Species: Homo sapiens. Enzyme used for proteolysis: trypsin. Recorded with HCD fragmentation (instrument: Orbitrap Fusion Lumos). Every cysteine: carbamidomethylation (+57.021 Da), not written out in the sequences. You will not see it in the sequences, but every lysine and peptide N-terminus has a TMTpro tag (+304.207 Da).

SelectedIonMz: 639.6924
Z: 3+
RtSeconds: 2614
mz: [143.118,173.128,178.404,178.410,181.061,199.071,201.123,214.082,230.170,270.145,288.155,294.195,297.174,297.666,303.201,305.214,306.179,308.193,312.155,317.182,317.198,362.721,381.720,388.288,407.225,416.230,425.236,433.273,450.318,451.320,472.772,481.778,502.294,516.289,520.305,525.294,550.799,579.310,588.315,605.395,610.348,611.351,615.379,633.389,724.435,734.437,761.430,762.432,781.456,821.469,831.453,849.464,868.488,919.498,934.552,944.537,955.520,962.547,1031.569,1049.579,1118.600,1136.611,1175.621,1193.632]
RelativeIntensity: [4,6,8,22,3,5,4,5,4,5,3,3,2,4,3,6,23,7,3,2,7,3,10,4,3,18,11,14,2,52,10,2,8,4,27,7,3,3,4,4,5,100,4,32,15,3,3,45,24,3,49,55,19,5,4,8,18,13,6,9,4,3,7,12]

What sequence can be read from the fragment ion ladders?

In neutral form, the 3+ precursor at m/z 639.6924 has a mass of 1916.055 Da.

From a start of water plus a proton (19.018), the y ions read from the C-terminal end:
y1 451.320: +432.302 = K(+304.21)
y2 611.351: +160.031 = C(+57.02)
y3 724.435: +113.084 = L/I
y4 781.456: +57.021 = G
y5 868.488: +87.032 = S
y6 955.520: +87.032 = S
Gap from the last y ion to MH+: 961.54 = an unresolved gap

Start at 1.007 (a proton) and follow the b series from the N-terminus:
b1 433.273: +432.266 = Q with the terminal +304.21
b2 520.305: +87.032 = S
b3 633.389: +113.084 = L/I
b4 762.432: +129.043 = E
b5 849.464: +87.032 = S
b6 962.547: +113.083 = L/I
b7 1049.579: +87.032 = S
b8 1136.611: +87.032 = S
b9 1193.632: +57.021 = G
Interval from the last b ion to the full peptide (MH+ less H2O): 705.42 = an unresolved gap

It matches QSLESLSSGLCK, which is 1916.053 Da by calculation. The masses do not tell L from I, so that choice is not read from the ladders.

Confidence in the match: 99%
Assignments:
- 611.351: y(2)+
- 849.464: b(5)+
- 451.320: y(1)+
- 831.453: b(5)-H2O+
- 762.432: b(4)+
- 633.389: b(3)+
- 520.305: b(2)+
- 781.456: y(4)+
- 306.179: y(2)++
- 868.488: y(5)+
- 955.520: y(6)+
- 724.435: y(3)+
- 433.273: b(1)+
- 962.547: b(6)+
- 1193.632: b(9)+
- 1049.579: b(7)+
- 944.537: b(6)-H2O+
- 502.294: b(2)-H2O+
- 1175.621: b(9)-H2O+
- 305.214: cleaved tag
- 173.128: internal SL-CO
- 1031.569: b(7)-H2O+
- 270.145: internal SLS-H2O
- 201.123: internal SL
- 1118.600: b(8)-H2O+
- 934.552: a(6)+
- 297.666: y(2)-NH3++
- 615.379: b(3)-H2O+
- 605.395: a(3)+
- 362.721: y(3)++
- 734.437: a(4)+
- 288.155: internal SLS
- 821.469: a(5)+
- 1136.611: b(8)+